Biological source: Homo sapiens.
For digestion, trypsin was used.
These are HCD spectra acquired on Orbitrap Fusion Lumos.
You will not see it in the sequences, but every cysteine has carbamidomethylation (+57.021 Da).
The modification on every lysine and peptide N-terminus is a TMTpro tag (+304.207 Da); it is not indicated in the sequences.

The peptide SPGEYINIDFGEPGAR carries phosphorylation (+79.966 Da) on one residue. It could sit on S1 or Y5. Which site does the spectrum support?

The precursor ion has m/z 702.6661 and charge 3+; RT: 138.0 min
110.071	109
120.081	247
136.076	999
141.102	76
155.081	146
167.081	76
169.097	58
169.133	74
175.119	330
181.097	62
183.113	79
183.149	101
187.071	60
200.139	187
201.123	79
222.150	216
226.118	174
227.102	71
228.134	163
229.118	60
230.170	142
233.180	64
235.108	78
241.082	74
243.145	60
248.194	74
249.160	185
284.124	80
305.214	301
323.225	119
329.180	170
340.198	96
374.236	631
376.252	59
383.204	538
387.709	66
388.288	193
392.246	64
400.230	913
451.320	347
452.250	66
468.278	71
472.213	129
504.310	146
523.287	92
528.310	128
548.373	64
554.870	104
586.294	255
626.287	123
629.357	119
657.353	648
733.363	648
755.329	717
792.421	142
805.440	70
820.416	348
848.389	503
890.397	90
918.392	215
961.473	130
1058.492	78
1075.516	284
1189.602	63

Result: site S1, S[Phospho]PGEYINIDFGEPGAR. With the modification on S1 there is a fit to b(1) at 472.213, b(3) at 626.287 and b(4) at 755.329; with it on Y5 there is not.

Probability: 99%
Labelled peaks: {"120.081": "immonium F", "136.076": "immonium Y", "155.081": "int PG", "175.119": "y(1)", "187.071": "int GE", "200.139": "int IN-CO", "201.123": "int ID-CO", "226.118": "int PGA", "227.102": "int EP", "228.134": "int IN", "229.118": "int ID", "284.124": "int PGE", "305.214": "whole tag", "383.204": "y(4)-NH3", "400.230": "y(4)", "472.213": "b(1)", "528.310": "b(3)-H3PO4", "586.294": "y(6)", "626.287": "b(3)", "657.353": "b(4)-H3PO4", "733.363": "y(7)", "755.329": "b(4)", "820.416": "b(5)-H3PO4", "848.389": "y(8)", "890.397": "a(5)", "918.392": "b(5)", "961.473": "y(9)", "1058.492": "y(10)-NH3", "1075.516": "y(10)"}